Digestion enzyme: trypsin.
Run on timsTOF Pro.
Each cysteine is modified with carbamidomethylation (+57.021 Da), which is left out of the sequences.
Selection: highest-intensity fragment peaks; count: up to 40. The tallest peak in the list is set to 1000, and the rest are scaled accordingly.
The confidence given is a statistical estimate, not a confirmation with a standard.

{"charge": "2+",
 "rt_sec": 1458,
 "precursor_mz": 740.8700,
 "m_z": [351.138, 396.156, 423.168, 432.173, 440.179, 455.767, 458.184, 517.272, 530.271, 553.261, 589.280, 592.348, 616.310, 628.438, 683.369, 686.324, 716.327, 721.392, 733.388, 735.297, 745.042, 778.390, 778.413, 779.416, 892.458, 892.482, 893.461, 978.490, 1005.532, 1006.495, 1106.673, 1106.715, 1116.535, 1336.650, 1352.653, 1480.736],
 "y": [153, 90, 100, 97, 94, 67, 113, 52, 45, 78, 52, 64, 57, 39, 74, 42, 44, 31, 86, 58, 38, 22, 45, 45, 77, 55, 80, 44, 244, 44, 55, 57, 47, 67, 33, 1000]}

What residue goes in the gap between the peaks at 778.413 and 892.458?
Delta = 114.045; match: asparagine (N) (residue mass 114.043).

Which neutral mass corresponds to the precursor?
1479.725 Da, calculated as (m/z − 1.00728) × 2.

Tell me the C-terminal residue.
Lysine, i.e. K.

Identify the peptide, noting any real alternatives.
DGTTTLNGEKVSMK (confidence 99%)

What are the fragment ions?
- 458.184: b5-H2O
- 589.280: b6
- 592.348: y5
- 683.369: y13^2+
- 721.392: y6
- 778.413: y7
- 779.416: y7 iso1
- 892.458: y8
- 893.461: y8 iso1
- 1005.532: y9
- 1116.535: b11
- 1480.736: p

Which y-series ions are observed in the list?
y5, y6, y7, y8, y9 and y13.

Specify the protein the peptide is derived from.
Outer membrane protein beta-barrel domain-containing protein (SAMN05444388_101630, A0A1M6QHY4), residues 211 to 224.

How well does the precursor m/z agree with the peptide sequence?
The calculated value is m/z 740.8692, and the resulting error is +1.0 ppm.

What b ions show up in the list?
b6 and b11.